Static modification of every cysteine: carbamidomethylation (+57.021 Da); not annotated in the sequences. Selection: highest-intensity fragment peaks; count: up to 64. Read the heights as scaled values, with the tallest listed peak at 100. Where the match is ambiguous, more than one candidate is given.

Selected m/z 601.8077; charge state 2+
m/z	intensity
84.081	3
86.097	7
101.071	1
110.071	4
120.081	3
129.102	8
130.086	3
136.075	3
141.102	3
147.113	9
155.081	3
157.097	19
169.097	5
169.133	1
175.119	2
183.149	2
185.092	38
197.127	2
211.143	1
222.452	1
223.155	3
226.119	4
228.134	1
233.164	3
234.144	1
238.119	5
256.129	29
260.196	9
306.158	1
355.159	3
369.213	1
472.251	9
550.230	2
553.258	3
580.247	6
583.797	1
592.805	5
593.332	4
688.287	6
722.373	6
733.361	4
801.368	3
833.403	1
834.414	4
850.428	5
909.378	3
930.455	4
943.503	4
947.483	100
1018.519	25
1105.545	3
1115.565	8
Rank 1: SPAPQEGFEIK
Confidence: secure
Mods: none
Chemical formula: C54H83N13O18
Theoretical neutral mass: 1201.5979 Da
Precursor error: +2.4 ppm
Intensity explained: 80%
Bond coverage: 8 of 10
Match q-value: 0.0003
Source protein: SWI/SNF complex component SNF12 homolog (At5g14170, Q9FMT4)
Position in protein: 287-297
Protein's organism: Arabidopsis thaliana
Measured neutral mass: 1201.601 Da
Residues the ladder does not order: G7-E9
Assigned peaks:
147.113 → y1
260.196 → y2
593.332 → y5
722.373 → y6
850.428 → y7
947.483 → y8
1018.519 → y9
1115.565 → y10
185.092 → b2
256.129 → b3
129.102 → y1-H2O
130.086 → y1-NH3
833.403 → y7-NH3
930.455 → y8-NH3
238.119 → b3-H2O
157.097 → a2
228.134 → a3
592.805 → precursor-H2O^2+
141.102 → internal PA-CO
169.097 → internal PA
226.119 → internal PQ
355.159 → internal PQE
84.081 → K-NH3 immonium
86.097 → L/I immonium
101.071 → Q immonium
120.081 → F immonium

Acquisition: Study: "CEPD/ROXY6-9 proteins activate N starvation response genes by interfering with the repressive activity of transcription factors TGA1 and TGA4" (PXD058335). Organism: Arabidopsis thaliana. Experimental condition: strain: Col-0; material: root; treatment: biotin 150 µM, 1 h; extract: streptavidin pull-down of biotinylated proteins. Protease: trypsin. MS/MS acquired on Q Exactive HF. The software merged each recognised isotope cluster into one peak at charge 1.